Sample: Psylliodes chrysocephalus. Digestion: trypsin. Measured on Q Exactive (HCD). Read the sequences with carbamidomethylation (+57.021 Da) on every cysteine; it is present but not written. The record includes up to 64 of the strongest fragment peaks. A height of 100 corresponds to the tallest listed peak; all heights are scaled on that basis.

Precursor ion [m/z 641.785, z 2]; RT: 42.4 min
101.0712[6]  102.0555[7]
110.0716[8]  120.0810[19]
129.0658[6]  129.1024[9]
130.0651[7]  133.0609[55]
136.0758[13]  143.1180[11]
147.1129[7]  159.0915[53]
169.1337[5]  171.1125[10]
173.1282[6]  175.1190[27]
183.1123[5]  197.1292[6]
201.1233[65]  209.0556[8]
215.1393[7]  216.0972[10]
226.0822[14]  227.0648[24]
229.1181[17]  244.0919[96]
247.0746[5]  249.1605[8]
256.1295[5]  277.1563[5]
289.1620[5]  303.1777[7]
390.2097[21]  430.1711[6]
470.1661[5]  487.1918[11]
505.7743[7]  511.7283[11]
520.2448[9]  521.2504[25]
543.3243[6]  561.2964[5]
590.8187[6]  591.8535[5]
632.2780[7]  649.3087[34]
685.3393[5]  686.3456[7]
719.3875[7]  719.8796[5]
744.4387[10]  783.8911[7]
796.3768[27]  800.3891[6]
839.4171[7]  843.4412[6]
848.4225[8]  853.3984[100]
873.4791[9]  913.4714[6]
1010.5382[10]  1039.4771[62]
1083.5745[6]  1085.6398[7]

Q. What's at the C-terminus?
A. Arginine, i.e. R.

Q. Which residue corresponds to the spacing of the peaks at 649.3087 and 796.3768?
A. The spacing comes out at 147.0681. That corresponds to phenylalanine (F), residue mass 147.0684.

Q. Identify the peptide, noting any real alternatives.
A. DQWGFQMSQR
Probability: 0.99

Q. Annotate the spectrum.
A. 853.40: y7, 244.09: b2, 1039.48: y8, 159.09: Imm-W, 649.31: y5, 796.38: y6, 175.12: y1, 521.25: y4, 227.06: b2-NH3, 390.21: y3, 120.08: Imm-F, 226.08: b2-H2O, 487.19: b4, 511.73: y8-NH3++, 216.10: a2, 520.24: y8++, 632.28: y5-NH3, 303.18: y2, 430.17: b3, 101.07: Imm-Q, 470.17: b4-NH3